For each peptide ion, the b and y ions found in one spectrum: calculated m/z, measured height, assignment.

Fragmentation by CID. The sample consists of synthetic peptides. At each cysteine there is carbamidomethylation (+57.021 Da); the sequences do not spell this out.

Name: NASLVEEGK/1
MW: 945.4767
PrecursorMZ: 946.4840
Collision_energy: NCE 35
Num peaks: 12
273.119 2 b3+
333.177 13 y3+
386.203 15 b4+
462.219 65 y4+
485.272 13 b5+
561.288 61 y5+
614.314 35 b6+
674.372 36 y6+
743.357 46 b7+
761.404 100 y7+
800.378 27 b8+
832.441 34 y8+

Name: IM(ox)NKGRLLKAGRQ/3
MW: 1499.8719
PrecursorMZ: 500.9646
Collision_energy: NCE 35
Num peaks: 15
180.603 11 y3++
261.127 3 b2+
360.199 6 y3+
415.239 6 b7++
431.236 23 y4+
471.304 6 y8++
471.781 11 b8++
535.829 11 b9++
559.331 14 y5+
560.286 3 b5+
563.862 9 y10++
571.347 3 b10++
620.883 100 y11++
677.909 3 b12++
694.401 14 y12++

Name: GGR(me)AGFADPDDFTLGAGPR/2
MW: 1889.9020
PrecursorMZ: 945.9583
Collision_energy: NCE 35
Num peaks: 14
570.336 1 y6+
631.331 1 b7+
746.358 100 b8+
818.452 24 y8+
888.937 1 y17++
917.448 1 y18++
933.479 16 y9+
958.438 7 b10+
1073.465 16 b11+
1145.559 99 y11+
1260.585 2 y12+
1331.623 2 y13+
1562.723 1 b16+
1606.750 1 y16+